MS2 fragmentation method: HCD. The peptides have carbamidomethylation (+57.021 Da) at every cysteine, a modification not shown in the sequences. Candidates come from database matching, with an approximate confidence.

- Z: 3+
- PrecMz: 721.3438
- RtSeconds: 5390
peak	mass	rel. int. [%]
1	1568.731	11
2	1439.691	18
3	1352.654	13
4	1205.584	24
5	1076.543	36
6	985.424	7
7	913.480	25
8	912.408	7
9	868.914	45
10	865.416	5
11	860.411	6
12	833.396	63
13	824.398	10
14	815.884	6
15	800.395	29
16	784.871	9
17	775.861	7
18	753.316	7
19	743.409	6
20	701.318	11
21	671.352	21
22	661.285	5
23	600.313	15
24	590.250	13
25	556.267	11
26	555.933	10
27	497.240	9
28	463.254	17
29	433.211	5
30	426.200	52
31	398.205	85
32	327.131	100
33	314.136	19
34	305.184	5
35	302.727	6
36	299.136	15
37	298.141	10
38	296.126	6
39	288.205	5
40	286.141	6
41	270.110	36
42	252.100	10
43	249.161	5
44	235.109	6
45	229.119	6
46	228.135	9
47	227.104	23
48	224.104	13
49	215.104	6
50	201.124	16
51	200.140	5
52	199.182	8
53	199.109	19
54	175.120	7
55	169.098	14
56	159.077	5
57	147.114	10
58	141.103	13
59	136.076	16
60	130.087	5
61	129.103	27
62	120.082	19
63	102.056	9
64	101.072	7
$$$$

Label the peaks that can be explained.
147.114 = y1 +K, 305.184 = y3 +GT, 463.254 = y5 +GT, 600.313 = y6 +H, 671.352 = y7 +A, 800.395 = y8 +E, 913.480 = y9 +I, 1076.543 = y10 +Y, 1205.584 = y11 +E, 1352.654 = y12 +F, 1439.691 = y13 +S, 1568.731 = y14 +E, 784.871 = y14^2, 833.396 = y15^2 +P, 868.914 = y16^2 +A, 270.110 = b3 +[Gln->pyro-Glu]-QSA, 327.131 = b4 +G, 426.200 = b5 +V, 497.240 = b6 +A, 129.103 = y1-18, 130.087 = y1-17, 775.861 = y14-18^2, 824.398 = y15-18^2, 252.100 = b3-18, 299.136 = a4, 398.205 = a5, 141.103 = internal-AP-28, 159.077 = internal-SA, 169.098 = internal-AP, 199.109 = internal-PE-28, 227.104 = internal-PE, 228.135 = internal-AGV, 235.109 = internal-SF, 296.126 = internal-PES-18, 298.141 = internal-APE, 314.136 = internal-PES, 590.250 = internal-PESFE, 753.316 = internal-PESFEY, 101.072 = Q immonium, 102.056 = E immonium, 120.082 = F immonium, 136.076 = Y immonium

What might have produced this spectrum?
[Gln->pyro-Glu]-QSAGVAPESFEYIEAHGTGTK (confidence 99%)